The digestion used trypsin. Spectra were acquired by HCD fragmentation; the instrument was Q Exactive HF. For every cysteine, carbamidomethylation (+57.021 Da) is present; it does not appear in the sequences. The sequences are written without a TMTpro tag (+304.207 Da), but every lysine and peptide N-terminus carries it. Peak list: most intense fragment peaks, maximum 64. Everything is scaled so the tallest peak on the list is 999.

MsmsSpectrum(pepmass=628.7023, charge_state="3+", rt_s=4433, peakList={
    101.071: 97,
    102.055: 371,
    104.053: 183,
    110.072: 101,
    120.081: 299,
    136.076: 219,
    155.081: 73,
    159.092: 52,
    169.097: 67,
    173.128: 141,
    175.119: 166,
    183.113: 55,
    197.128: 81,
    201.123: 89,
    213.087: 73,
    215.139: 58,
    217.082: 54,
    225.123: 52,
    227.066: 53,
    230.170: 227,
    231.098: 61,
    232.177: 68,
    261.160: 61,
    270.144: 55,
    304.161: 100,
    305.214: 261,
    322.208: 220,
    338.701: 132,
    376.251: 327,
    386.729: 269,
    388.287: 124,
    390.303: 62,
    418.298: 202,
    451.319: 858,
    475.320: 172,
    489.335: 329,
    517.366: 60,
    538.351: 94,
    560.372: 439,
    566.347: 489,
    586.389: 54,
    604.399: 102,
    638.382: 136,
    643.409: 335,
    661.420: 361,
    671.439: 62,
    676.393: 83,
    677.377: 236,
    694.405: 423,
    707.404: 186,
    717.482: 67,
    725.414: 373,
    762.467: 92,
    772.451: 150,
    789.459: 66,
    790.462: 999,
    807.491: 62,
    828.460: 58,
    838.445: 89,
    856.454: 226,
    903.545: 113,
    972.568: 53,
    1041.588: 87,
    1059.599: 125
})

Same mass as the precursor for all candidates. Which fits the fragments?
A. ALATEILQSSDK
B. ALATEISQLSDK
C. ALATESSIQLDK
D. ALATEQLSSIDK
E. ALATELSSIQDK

Candidate E. Matches (b and y ions) = 8 for A, 8 for B, 8 for C, 7 for D and 10 for E.

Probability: 99%
Annotated peaks: 101.07 [Imm-Q] | 102.06 [Imm-E] | 173.13 [internal LS-28] | 183.11 [internal LS-18] | 201.12 [internal LS] | 213.09 [internal TE-18] | 231.10 [internal TE] | 305.21 [whole tag] | 338.70 [y(3)-18(2+)] | 376.25 [b(1)] | 451.32 [y(1)] | 489.34 [b(2)] | 560.37 [b(3)] | 566.35 [y(2)] | 643.41 [b(4)-18] | 661.42 [b(4)] | 676.39 [y(3)-18] | 677.38 [y(3)-17] | 694.41 [y(3)] | 762.47 [a(5)] | 772.45 [b(5)-18] | 790.46 [b(5)] | 807.49 [y(4)] | 903.55 [b(6)] | 972.57 [b(7)-18] | 1059.60 [b(8)-18]